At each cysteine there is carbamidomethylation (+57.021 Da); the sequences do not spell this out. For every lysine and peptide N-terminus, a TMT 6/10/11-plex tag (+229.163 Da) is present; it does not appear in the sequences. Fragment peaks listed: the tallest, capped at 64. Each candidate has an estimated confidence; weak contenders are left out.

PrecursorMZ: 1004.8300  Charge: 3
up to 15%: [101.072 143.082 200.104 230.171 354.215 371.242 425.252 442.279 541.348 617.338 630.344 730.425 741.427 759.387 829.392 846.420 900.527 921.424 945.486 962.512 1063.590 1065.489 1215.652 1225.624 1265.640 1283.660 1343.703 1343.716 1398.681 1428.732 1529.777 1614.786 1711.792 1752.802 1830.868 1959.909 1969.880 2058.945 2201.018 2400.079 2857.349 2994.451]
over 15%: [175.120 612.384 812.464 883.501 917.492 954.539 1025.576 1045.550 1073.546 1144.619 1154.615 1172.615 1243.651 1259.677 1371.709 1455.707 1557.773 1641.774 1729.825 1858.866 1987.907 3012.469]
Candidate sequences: {"ERDESVQVAQGEGDEEAAAAEAVAPVR": "secure"}
Modifications: only the fixed ones; Formula: C121[13C]4H203N36[15N]O49; Calculated monoisotopic mass: 3011.4635 Da; Precursor error: +1.6 ppm; Intensity explained: 91%; Backbone bonds with an ion: 23 of 26
Annotated peaks:
* 1073.55 = b7
* 1172.62 = b8
* 1243.65 = b9
* 1371.71 = b10
* 883.50 = y9
* 954.54 = y10
* 1025.58 = y11
* 1729.83 = b14
* 3012.47 = p
* 1144.62 = a8
* 1987.91 = b16
* 1045.55 = a7
* 812.46 = y8
* 612.38 = y6
* 1557.77 = b12
* 917.49 = a6
* 1455.71 = y15
* 1858.87 = b15
* 1154.62 = y12
* 1641.77 = y17
* 175.12 = y1
* 2058.95 = b17
* 1428.73 = b11
* 442.28 = y4
* 741.43 = y7
* 945.49 = b6
* 1283.66 = y13
* 1215.65 = a9
* 371.24 = y3
* 630.34 = b3
* 354.22 = y3-NH3
* 230.17 = whole tag
* 101.07 = imm. Q
* 2201.02 = b19
* 1959.91 = a16
* 541.35 = y5
* 1065.49 = b18++
* 1343.72 = a10
* 1529.78 = a12
* 1614.79 = b13
* 1752.80 = y18-NH3
* 759.39 = b4
* 846.42 = b5
* 1398.68 = y14
* 425.25 = y4-NH3
* 1265.64 = y13-H2O
* 143.08 = int(AA)
* 829.39 = b5-NH3
* 200.10 = int(AQ)
* 921.42 = b15-NH3++
* 1830.87 = a15

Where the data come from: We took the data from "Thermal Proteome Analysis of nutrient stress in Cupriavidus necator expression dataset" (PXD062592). The sample was prepared from Cupriavidus necator H16. Recorded for this sample: strain: H16; material: cells. The enzyme used for digestion was trypsin. Data acquired on Q Exactive. Fragment peaks have been charge-reduced to 1+ wherever their charge could be determined.